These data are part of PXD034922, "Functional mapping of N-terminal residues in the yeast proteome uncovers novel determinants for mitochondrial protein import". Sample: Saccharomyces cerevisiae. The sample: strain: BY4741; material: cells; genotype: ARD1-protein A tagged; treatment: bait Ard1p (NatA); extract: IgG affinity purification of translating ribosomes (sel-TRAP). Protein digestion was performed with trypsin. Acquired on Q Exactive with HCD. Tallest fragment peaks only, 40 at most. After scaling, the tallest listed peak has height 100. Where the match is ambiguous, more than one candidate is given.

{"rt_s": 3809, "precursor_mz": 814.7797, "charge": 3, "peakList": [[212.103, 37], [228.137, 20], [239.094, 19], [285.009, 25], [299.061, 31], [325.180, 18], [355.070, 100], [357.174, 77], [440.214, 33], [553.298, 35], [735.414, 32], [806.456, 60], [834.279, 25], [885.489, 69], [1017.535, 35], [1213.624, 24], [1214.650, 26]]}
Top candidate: SAINHIVAPNLVNVDPNLLWDK (0.60)
Precursor neutral mass: 2441.317 Da
What each peak is: 885.489: y7, 806.456: b8, 1017.535: b10, 440.214: DPNL internal, 735.414: b7, 1213.624: y10